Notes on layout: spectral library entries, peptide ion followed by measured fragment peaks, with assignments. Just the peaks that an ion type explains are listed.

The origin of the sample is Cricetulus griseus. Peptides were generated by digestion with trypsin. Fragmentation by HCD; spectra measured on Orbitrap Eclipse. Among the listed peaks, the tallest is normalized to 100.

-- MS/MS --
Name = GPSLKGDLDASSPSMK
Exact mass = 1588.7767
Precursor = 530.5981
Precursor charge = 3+
MZ	rel_int	Ion
155.081	34	b2
157.097	8	int PS-CO
159.076	22	int AS
167.081	6	int PS-H2O
173.128	41	int SL-CO
175.071	5	int SS
185.092	12	int PS
187.071	11	int DA
201.123	14	int SL
224.103	6	b3-H2O
229.119	8	int DL
231.621	10	y4(2+)
242.114	14	b3
242.150	7	b5(2+)
242.185	5	int LK
266.134	7	y5-H2O(2+)
275.138	7	y5(2+)
278.153	16	y2
286.138	7	int GDL
298.122	4	int PSM-H2O
316.133	5	int PSM
327.203	5	a4
328.175	6	b7(2+)
337.186	5	b4-H2O
355.198	6	b4
365.186	16	y3
433.226	7	b9-H2O(2+)
442.229	21	b9(2+)
444.227	7	y4-H2O
462.237	79	y4
549.268	56	y5
609.296	4	y12-H2O(2+)
618.296	26	y12(2+)
636.300	100	y6
655.337	34	b7
689.329	6	y7-H2O
707.338	61	y7
718.356	22	y14(2+)
750.416	4	b8-H2O
768.422	21	b8
804.362	6	y8-H2O
822.364	36	y8
865.439	5	b9-H2O
883.448	45	b9
935.441	4	y9
954.495	6	b10
1107.493	14	y11
ID confidence: 99%

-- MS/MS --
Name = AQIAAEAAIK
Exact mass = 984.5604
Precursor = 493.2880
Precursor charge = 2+
MZ	rel_int	Ion
115.086	4	int AA-CO
129.102	39	y1-H2O
130.086	12	y1-NH3
143.082	5	int AA
147.112	31	y1
172.108	6	a2
183.076	40	b2-NH3
200.103	100	b2
201.086	3	int AE
260.196	12	y2
266.159	2	y5(2+)
272.124	7	int AAE
296.161	3	b3-NH3
313.186	11	b3
331.235	7	y3
343.159	9	int AAEA
367.199	3	b4-NH3
402.271	9	y4
448.763	5	y9-H2O(2+)
484.284	3	p-H2O(2+)
484.777	9	p-NH3(2+)
531.312	8	y5
602.349	22	y6
638.316	3	b7-NH3
673.387	62	y7
786.469	65	y8
897.503	10	y9-NH3
ID confidence: 99%

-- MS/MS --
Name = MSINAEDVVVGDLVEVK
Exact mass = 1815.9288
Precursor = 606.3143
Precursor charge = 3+
MZ	rel_int	Ion
246.183	12	y2
328.186	31	int DLV
357.215	13	y3-H2O
375.219	8	y3
385.207	10	int VGDL
430.157	6	int NAED
441.269	9	int LVEV
446.211	9	b4
474.287	11	y4
587.368	11	y5
702.402	12	y6
759.422	100	y7
761.306	39	b7
842.370	17	b8-H2O
843.362	8	b8-NH3
858.496	61	y8
860.381	11	b8
957.561	22	y9
ID confidence: 99%

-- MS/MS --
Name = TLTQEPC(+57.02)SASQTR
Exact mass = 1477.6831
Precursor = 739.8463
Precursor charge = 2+
MZ	rel_int	Ion
175.119	3	y1
187.144	23	a2
212.102	3	int TQ-H2O
215.138	14	b2
230.113	15	int TQ
276.165	1	y2
298.176	3	b3-H2O
316.187	3	b3
341.146	2	int TQE-H2O
359.155	13	int TQE
404.222	1	y3
426.233	4	b4-H2O
427.222	1	b4-NH3
444.248	2	b4
453.707	14	y8(2+)
491.256	7	y4
545.291	1	a5
555.277	5	b5-H2O
562.293	4	y5
573.282	8	b5
573.750	2	y10-NH3(2+)
623.777	1	y11-H2O(2+)
624.275	1	y11-H2O(2+) isotope
632.784	1	y11(2+)
649.324	7	y6
730.835	4	p-H2O(2+)
809.357	4	y7
888.391	2	y8-H2O
906.407	100	y8
1017.439	2	y9-H2O
1035.448	22	y9
1146.490	3	y10-NH3
1163.499	9	y10
1264.553	13	y11
ID confidence: 99%